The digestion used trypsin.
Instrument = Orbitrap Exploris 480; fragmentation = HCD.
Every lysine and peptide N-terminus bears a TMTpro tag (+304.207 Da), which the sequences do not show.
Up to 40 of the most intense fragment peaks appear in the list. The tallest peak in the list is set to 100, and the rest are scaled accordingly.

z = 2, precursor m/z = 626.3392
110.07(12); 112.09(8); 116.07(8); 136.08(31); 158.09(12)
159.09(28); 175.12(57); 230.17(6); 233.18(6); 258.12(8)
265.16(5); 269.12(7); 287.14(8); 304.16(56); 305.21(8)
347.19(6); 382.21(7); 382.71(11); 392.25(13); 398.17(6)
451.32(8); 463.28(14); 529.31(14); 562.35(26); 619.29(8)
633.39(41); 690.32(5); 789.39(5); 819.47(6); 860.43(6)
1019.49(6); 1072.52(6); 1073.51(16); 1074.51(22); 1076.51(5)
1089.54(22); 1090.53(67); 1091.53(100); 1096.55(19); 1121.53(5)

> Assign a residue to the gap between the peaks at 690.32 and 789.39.
Taking the difference yields 99.07, in agreement with valine (V), residue mass 99.07.

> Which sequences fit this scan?
SAVAWEER [very strong]

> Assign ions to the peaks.
imm. R-NH3 (112.09); y1-NH3 (158.09); imm. W (159.09); y1 (175.12); internal AW (258.12); y2-NH3 (287.14); y2 (304.16); cleaved tag (305.21); b1 (392.25); b2 (463.28); b3 (562.35); y4 (619.29); b4 (633.39); y5 (690.32); y6 (789.39); b5 (819.47); y7 (860.43)

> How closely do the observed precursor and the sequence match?
Compared with the calculated m/z (626.3363), the error amounts to +4.7 ppm.

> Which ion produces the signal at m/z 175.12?
m/z 175.12, ion y1, the last residue (R), charge 1+.

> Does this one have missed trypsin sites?
Count: 0.

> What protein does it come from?
Spectrin beta chain (Sptbn2, Q68FG2), residues 2061 to 2068.